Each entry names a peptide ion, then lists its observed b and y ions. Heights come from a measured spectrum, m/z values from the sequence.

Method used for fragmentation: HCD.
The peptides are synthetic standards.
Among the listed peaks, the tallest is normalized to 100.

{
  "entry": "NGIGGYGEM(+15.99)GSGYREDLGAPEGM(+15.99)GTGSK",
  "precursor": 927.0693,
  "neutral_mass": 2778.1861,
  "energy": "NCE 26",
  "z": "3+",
  "mz": [147.113, 172.072, 285.156, 291.166, 342.177, 392.214, 399.199, 440.197, 449.235, 475.716, 504.227, 562.262, 596.271, 653.292, 748.326, 760.854, 772.825, 782.335, 830.339, 842.386, 870.896, 879.388, 886.881, 914.413, 915.392, 942.923, 950.425, 950.910, 1007.446, 1016.441, 1080.962, 1109.473, 1120.530, 1191.005, 1219.515, 1235.557, 1248.026, 1304.568],
  "intensity": [2, 52, 59, 3, 7, 2, 1, 15, 3, 1, 1, 2, 1, 7, 2, 4, 1, 2, 3, 2, 8, 34, 2, 3, 6, 16, 4, 3, 10, 13, 6, 34, 7, 12, 20, 1, 100, 3],
  "assignment": ["y1", "b2", "b3", "y3", "b4", "y4", "b5", "y9++", "y5", "y10++", "y11++", "b6", "y6", "y7", "b8", "y15++", "b15++", "y8", "b16++", "y16++", "y17++", "y9", "b17++", "y18++", "b18++", "y19++", "y10", "b19++", "y11", "y20++", "y21++", "y22++", "y12", "y23++", "y24++", "y13", "y25++", "y26++"]
}

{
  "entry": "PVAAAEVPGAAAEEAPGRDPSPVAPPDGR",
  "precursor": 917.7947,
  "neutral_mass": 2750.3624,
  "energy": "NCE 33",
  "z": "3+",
  "mz": [175.119, 197.128, 232.140, 268.166, 339.203, 347.167, 410.240, 444.220, 539.282, 541.273, 612.310, 638.351, 709.363, 744.881, 792.425, 808.431, 809.403, 873.924, 909.442, 944.961, 972.477, 992.516, 1008.990, 1057.517, 1107.051, 1107.543, 1171.572, 1207.091, 1242.609, 1278.128, 1327.662],
  "intensity": [7, 46, 100, 60, 41, 10, 21, 3, 60, 17, 5, 20, 5, 11, 1, 3, 5, 2, 3, 4, 1, 48, 4, 80, 12, 32, 10, 8, 6, 9, 2],
  "assignment": ["y1", "b2", "y2", "b3", "b4", "y3", "b5", "y4", "b6", "y5", "y6", "b7", "y14++", "y15++", "b9", "y8", "y16++", "y17++", "y18++", "y19++", "b21++", "y10", "y21++", "y22++", "y23++", "y11", "y24++", "y25++", "y26++", "y27++", "y28++"]
}

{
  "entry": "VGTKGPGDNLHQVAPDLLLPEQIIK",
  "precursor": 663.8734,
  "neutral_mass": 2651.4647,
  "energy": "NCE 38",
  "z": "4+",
  "mz": [147.113, 157.097, 187.144, 258.145, 260.197, 299.171, 364.221, 373.281, 386.240, 420.763, 443.261, 470.248, 501.340, 538.778, 602.807, 630.382, 652.341, 687.860, 712.362, 727.435, 736.386, 793.900, 840.519, 850.442, 906.984, 939.489, 953.603, 1076.548, 1204.607, 1303.675, 1374.712],
  "intensity": [19, 4, 2, 3, 9, 5, 26, 6, 4, 3, 6, 3, 10, 14, 38, 10, 28, 40, 3, 100, 3, 36, 16, 14, 3, 6, 3, 9, 5, 5, 7],
  "assignment": ["y1", "b2", "y3++", "b3", "y2", "b7++", "y6++", "y3", "b4", "y7++", "b5", "b10++", "y4", "b11++", "b12++", "y5", "b13++", "b14++", "b8", "y6", "b15++", "b16++", "y7", "b17++", "b18++", "b10", "y8", "b11", "b12", "b13", "b14"]
}

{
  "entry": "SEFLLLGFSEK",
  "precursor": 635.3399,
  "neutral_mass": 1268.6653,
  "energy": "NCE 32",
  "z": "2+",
  "mz": [147.113, 217.082, 363.187, 364.150, 477.234, 510.256, 567.277, 590.318, 680.361, 793.445, 906.529, 1053.598],
  "intensity": [44, 75, 20, 61, 25, 7, 80, 17, 83, 100, 41, 47],
  "assignment": ["y1", "b2", "y3", "b3", "b4", "y4", "y5", "b5", "y6", "y7", "y8", "y9"]
}

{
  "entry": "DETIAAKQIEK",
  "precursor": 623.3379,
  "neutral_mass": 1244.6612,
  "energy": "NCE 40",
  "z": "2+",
  "mz": [147.113, 245.077, 276.155, 346.124, 389.239, 394.237, 450.779, 459.209, 517.298, 530.246, 601.283, 645.393, 716.430, 787.467, 857.436, 900.551, 1001.599],
  "intensity": [64, 100, 13, 48, 16, 2, 3, 7, 14, 5, 3, 16, 15, 35, 7, 4, 5],
  "assignment": ["y1", "b2", "y2", "b3", "y3", "y7++", "y8++", "b4", "y4", "b5", "b6", "y5", "y6", "y7", "b8", "y8", "y9"]
}

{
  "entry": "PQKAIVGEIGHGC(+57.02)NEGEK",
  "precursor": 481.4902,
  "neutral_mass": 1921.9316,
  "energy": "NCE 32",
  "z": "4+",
  "mz": [147.113, 226.119, 269.671, 319.205, 333.177, 354.214, 425.251, 465.690, 494.201, 538.335, 550.743, 615.264, 643.775, 693.309, 793.315, 987.395],
  "intensity": [24, 15, 9, 6, 12, 7, 15, 17, 15, 7, 18, 6, 100, 24, 31, 13],
  "assignment": ["y1", "b2", "b5++", "b6++", "y3", "b3", "b4", "y8++", "y9++", "b5", "y10++", "y11++", "y12++", "y13++", "y7", "y9"]
}